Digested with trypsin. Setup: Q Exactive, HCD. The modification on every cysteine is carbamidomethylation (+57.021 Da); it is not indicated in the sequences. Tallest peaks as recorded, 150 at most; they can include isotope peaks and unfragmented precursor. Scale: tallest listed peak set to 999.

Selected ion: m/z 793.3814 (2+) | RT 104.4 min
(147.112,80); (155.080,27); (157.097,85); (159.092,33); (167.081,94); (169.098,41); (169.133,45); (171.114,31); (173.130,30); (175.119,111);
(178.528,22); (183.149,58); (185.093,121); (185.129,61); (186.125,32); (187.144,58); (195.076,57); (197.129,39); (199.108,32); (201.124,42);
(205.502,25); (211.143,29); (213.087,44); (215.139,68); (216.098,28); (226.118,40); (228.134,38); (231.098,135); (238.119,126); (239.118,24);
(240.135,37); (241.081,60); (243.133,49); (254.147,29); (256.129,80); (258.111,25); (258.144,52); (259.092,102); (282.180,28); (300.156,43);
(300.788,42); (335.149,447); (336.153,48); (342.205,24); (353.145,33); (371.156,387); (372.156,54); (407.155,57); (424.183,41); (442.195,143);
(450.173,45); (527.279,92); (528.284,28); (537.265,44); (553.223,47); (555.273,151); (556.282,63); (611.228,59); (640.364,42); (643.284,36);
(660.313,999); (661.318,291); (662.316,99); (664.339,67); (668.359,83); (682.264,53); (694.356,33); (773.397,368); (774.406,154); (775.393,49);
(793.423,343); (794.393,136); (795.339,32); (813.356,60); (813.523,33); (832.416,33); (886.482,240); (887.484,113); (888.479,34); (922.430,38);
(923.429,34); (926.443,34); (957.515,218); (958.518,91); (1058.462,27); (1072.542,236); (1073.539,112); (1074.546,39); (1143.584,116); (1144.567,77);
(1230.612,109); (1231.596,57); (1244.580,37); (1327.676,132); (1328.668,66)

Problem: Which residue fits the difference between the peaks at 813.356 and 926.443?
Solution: Peak-to-peak difference 113.087; matches leucine or isoleucine (L/I), residue mass 113.084.

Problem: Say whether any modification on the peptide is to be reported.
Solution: The answer is no.

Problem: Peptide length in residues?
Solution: 14 residues long.

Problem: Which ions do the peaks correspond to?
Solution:
175.119,y1 +R
335.149,y2 +C
450.173,y3 +D
660.313,y5 +PI
773.397,y6 +L
886.482,y7 +L
957.515,y8 +A
1072.542,y9 +D
1143.584,y10 +A
1230.612,y11 +S
1327.676,y12 +P
664.339,y12²⁺
259.092,b2 +EE
813.356,b8
926.443,b9 +L
643.284,y5-NH3
241.081,b2-H2O
611.228,b6-H2O
682.264,b7-H2O
231.098,a2
157.097,internal PS-CO
167.081,internal PS-H2O
183.149,internal LP-CO
185.093,internal PS
185.129,internal AL
211.143,internal LP
238.119,internal PSA-H2O
256.129,internal PSA
258.111,internal ADA
300.156,internal DAL
371.156,internal PSAD
442.195,internal PSADA
555.273,internal PSADAL
336.153,y2 iso1
372.156,internal PSAD iso1
661.318,y5 iso1
662.316,y5 iso2
774.406,y6 iso1
887.484,y7 iso1
958.518,y8 iso1
1073.539,y9 iso1
1074.546,y9 iso2
1328.668,y12 iso1

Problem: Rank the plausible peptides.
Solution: EEPSADALLPIDCR
Reliability: near certain
Other contenders: nothing close

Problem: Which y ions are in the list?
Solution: y1, y2, y3, y5, y6, y7, y8, y9, y10, y11 and y12.

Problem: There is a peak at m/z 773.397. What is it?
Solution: The m/z 773.397 peak is y6, meaning the last 6 residues (LPIDCR), charge 1+.

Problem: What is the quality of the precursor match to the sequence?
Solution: The m/z calculates to 793.3800, so the error is +1.8 ppm.

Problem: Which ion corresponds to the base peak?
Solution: The peak at m/z 660.313 is the ion y5, which here means the last 5 residues (PIDCR), charge 1+.